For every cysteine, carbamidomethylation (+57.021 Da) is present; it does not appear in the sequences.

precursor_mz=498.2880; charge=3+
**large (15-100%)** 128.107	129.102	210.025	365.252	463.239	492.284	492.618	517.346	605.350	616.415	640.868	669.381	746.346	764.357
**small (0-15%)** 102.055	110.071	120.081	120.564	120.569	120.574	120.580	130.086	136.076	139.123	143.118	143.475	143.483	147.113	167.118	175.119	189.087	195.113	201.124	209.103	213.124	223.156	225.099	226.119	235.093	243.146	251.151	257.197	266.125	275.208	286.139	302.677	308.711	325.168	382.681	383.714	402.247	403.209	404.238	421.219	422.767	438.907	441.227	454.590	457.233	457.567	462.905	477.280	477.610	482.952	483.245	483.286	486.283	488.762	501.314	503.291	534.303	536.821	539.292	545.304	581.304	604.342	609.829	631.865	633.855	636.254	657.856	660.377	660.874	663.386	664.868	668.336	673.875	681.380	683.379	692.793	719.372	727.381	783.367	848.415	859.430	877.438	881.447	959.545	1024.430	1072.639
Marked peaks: 147.113 [y1], 275.208 [y2], 517.346 [y4], 616.415 [y5], 308.711 [y5^2], 365.252 [y6^2], 422.767 [y7^2], 959.545 [y8], 1072.639 [y9], 536.821 [y9^2], 605.350 [y10^2], 640.868 [y11^2], 669.381 [y12^2], 213.124 [b2], 421.219 [b4], 534.303 [b5], 325.168 [b6^2], 764.357 [b7], 382.681 [b7^2], 877.438 [b8], 488.762 [b9^2], 609.829 [b11^2], 673.875 [b12^2], 129.102 [y1-H2O], 130.086 [y1-NH3], 257.197 [y2-H2O], 631.865 [y11-H2O^2], 660.377 [y12-H2O^2], 660.874 [y12-NH3^2], 195.113 [b2-H2O], 403.209 [b4-H2O], 746.346 [b7-H2O], 859.430 [b8-H2O], 664.868 [b12-H2O^2], 128.107 [a1], 492.284 [parent-H2O^3], 209.103 [int. AH], 223.156 [int. HI-CO], 243.146 [int. NK], 251.151 [int. HI], 266.125 [int. GAH], 110.071 [imm. H], 492.618 [parent-H2O^3 M+1]
Possible sequences:
* (ac)-IGAHIDDIVNKKK	more likely than not, 80%
Neutral mass: 1491.842 Da

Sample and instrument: The sample comes from Caenorhabditis elegans. Sample conditions: treatment: BS3 cross-linking; dose: 0.5 mM BS3; extract: in-gel trypsin digest of cross-linked bands. Digestion: trypsin. The data come from Orbitrap Ascend.